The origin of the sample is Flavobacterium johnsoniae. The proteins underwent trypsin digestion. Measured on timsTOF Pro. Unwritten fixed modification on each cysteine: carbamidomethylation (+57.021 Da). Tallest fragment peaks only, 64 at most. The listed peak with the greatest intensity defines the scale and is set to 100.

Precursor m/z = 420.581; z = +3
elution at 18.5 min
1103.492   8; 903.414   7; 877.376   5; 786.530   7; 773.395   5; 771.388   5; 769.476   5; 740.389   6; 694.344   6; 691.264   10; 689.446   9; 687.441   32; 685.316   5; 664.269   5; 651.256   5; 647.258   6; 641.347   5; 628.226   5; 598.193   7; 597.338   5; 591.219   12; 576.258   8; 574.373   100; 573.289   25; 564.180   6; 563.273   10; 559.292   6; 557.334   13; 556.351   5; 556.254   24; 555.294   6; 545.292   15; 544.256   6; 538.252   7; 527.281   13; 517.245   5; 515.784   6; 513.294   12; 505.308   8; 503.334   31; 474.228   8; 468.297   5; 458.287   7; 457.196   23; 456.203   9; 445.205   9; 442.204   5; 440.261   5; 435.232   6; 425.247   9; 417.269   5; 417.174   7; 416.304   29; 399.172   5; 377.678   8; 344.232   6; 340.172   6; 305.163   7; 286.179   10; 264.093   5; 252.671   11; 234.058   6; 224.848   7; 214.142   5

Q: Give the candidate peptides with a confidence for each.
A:
1. KTDEVIASLKR	near certain, 99%

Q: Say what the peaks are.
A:
| m/z | ion |
|---|---|
| 344.232 | y6(2+) |
| 416.304 | y3 |
| 456.203 | b4-H2O |
| 457.196 | b4-NH3 |
| 458.287 | y8(2+) |
| 474.228 | b4 |
| 503.334 | y4 |
| 556.254 | b5-NH3 |
| 556.351 | y5-H2O |
| 557.334 | y5-NH3 |
| 573.289 | b5 |
| 574.373 | y5 |
| 687.441 | y6 |
| 740.389 | b7-NH3 |
| 786.530 | y7 |

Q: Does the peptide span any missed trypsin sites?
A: 2, after K1 and K10.

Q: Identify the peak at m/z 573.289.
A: At m/z 573.289 the ion is b5, which denotes the first 5 residues (KTDEV), charge 1+.